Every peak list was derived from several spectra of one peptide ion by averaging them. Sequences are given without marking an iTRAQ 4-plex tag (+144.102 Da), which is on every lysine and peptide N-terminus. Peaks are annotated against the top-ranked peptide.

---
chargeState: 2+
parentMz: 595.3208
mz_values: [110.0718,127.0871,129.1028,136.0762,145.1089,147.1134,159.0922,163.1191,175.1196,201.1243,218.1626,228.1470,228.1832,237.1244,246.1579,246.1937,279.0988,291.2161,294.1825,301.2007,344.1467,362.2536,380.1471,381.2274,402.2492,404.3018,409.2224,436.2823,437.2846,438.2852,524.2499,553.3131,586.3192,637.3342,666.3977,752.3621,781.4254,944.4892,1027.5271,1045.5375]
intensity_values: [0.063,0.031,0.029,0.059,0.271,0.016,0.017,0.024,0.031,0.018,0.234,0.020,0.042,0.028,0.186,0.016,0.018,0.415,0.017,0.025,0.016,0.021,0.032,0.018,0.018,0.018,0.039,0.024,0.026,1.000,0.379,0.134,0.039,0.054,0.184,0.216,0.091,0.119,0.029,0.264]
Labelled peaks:
291.2161  y1
438.2852  y2
553.3131  y3
666.3977  y4
781.4254  y5
944.4892  y6
246.1579  b1
409.2224  b2
524.2499  b3
637.3342  b4
752.3621  b5
218.1626  a1
381.2274  a2
586.3192  prec-H2O^2
279.0988  int YD
344.1467  int DLD
136.0762  imm. Y
145.1089  intact tag
Assignment: TYDLDFK
Certainty: almost certain
Lower-ranked matches: -
Chemical formula: C50[13C]6H84N10[15N]2O16
Theoretical neutral mass: 1188.6270 Da
Intensity explained: 81%
Bonds covered: 6 of 6
Organism: Plasmodium falciparum
Order not shown by the fragments: none

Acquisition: The sample is from Plasmodium falciparum. Fragmentation was done with HCD.